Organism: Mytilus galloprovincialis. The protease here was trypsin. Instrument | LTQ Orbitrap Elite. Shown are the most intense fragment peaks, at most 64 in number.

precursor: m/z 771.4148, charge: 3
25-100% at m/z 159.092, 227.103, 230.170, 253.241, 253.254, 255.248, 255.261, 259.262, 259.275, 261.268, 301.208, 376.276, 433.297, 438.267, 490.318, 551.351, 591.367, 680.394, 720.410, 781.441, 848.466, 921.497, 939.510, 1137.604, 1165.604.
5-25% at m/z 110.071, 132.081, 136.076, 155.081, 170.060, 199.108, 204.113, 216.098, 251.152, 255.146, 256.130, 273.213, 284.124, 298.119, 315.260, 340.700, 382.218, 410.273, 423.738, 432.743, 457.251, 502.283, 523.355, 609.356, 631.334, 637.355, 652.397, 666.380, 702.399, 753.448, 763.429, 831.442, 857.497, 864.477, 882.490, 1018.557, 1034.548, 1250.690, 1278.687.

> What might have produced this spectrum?
(tmt)-AHLETTGPEIWQETGGK(tmt) (confidence 99%)

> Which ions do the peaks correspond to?
110.07 = immonium H, 155.08 = int. GP, 159.09 = immonium W, 199.11 = int. PE-CO, 216.10 = int. TGG, 227.10 = int. PE, 230.17 = intact tag, 251.15 = int. HL, 256.13 = int. TGP, 273.21 = a(1), 284.12 = int. GPE, 301.21 = b(1), 340.70 = b(4)++, 376.28 = y(1), 382.22 = b(5)-H2O++, 410.27 = a(2), 432.74 = b(6)-H2O++, 433.30 = y(2), 438.27 = b(2), 490.32 = y(3), 523.36 = a(3), 551.35 = b(3), 591.37 = y(4), 652.40 = a(4), 680.39 = b(4), 702.40 = y(5)-H2O, 720.41 = y(5), 753.45 = a(5), 763.43 = b(5)-H2O, 781.44 = b(5), 831.44 = y(6)-NH3, 848.47 = y(6), 864.48 = b(6)-H2O, 882.49 = b(6), 921.50 = b(7)-H2O, 939.51 = b(7), 1018.56 = b(8)-H2O, 1034.55 = y(7), 1137.60 = a(9), 1165.60 = b(9), 1250.69 = a(10), 1278.69 = b(10)

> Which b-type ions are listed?
b1, b2, b3, b4, b5, b6, b7, b9 and b10.

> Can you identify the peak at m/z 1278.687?
The ion b(10) accounts for m/z 1278.687: the first 10 residues (AHLETTGPEI), charge 1+.

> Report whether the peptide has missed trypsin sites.
No.